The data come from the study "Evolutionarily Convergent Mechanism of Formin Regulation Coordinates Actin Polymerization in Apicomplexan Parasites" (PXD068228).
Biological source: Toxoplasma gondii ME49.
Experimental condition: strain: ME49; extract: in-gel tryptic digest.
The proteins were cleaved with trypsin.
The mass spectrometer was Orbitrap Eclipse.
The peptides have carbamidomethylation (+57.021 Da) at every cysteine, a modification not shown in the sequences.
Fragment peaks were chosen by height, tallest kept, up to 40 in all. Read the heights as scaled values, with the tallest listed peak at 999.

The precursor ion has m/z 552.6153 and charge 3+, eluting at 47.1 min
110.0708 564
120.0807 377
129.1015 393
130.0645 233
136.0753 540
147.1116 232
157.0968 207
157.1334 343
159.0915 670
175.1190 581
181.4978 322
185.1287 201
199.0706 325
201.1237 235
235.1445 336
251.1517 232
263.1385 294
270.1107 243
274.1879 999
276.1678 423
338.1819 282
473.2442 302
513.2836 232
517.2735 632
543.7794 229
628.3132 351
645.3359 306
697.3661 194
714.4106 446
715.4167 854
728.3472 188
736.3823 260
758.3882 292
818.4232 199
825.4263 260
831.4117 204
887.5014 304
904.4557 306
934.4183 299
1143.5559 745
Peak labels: 175.1190 (y1 +R), 274.1879 (y2 +V), 517.2735 (y4 +QD), 645.3359 (y5 +Q), 831.4117 (y6 +W), 1143.5559 (y9 +PSQ), 263.1385 (b2 +VY), 513.2836 (b4 +IH), 697.3661 (b6 +PS), 825.4263 (b7 +Q), 235.1445 (a2), 251.1517 (IH internal), 110.0708 (imm. H), 136.0753 (imm. Y), 159.0915 (imm. W)
Putative IDs: {"VYIHPSQWQQDVR": "99%"}
Modified residues: none | Formula: C75H110N22O21 | Calculated monoisotopic mass: 1654.8216 Da | Matched intensity: 46% | Bonds covered: 8 of 12 | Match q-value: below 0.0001 | Protein match: Bromodomain-containing protein (TGME49_264640, S8GH82) | Protein positions: 560-572 | Species: Toxoplasma gondii | Precursor neutral mass: 1654.824 Da